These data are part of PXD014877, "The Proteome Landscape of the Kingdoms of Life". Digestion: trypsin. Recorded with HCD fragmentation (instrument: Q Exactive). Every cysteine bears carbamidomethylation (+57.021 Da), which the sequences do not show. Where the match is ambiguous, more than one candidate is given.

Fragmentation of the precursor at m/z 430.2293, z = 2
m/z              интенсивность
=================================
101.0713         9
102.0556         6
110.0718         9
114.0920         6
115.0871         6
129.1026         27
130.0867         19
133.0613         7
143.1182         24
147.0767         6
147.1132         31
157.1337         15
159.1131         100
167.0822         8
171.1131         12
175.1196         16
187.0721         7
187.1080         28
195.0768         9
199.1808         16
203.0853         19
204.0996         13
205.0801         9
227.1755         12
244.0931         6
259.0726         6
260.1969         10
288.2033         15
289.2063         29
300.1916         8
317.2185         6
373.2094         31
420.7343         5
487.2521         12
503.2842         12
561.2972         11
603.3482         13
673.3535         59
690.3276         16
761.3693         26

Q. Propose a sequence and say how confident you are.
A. SVSVNPEK (prob. 95%)

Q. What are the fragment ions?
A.
102.06	immonium E
129.10	y1-H2O
130.09	y1-NH3
147.11	y1
159.11	a2
187.11	b2
373.21	b4
487.25	b5
673.35	y6

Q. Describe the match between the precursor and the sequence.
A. The error is -0.8 ppm relative to the theoretical m/z of 430.2296.